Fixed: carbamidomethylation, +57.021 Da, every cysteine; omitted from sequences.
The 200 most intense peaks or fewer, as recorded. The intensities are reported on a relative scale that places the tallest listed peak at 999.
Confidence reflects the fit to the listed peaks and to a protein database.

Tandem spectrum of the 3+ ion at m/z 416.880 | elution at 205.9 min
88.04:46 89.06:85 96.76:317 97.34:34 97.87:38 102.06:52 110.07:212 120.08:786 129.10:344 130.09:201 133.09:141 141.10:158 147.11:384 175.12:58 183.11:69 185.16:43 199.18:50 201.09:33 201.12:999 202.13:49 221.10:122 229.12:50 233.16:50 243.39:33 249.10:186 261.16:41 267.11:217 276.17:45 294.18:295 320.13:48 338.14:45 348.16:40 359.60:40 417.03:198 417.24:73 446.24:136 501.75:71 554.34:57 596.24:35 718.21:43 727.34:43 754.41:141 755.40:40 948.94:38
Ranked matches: {"DLEHAEFLFK": "confident, 99%"}
Mods: none | Elemental formula: C59H85N13O17 | Cleavages seen: 6 of 9 | Measured neutral mass: 1247.618 Da | Residues the ladder does not order: D1-L2, A5-E6, F7-L8
What each peak is: 147.11 y1, 294.18 y2, 554.34 y4, 754.41 y6, 446.24 y7++, 229.12 b2, 348.16 b6++, 129.10 y1-H2O, 130.09 y1-NH3, 276.17 y2-H2O, 501.75 y8-H2O++, 88.04 a1, 201.12 a2, 201.09 int. AE, 233.16 int. FL-CO, 249.10 int. EH-H2O, 261.16 int. FL, 267.11 int. EH, 320.13 int. EHA-H2O, 338.14 int. EHA, 102.06 E immonium, 110.07 H immonium, 120.08 F immonium, 202.13 a2 13C

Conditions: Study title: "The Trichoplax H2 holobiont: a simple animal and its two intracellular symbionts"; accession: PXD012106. The sample comes from Trichoplax sp. H2. Sample conditions: material: whole animals. Digest: trypsin. Acquisition: HCD on Q Exactive.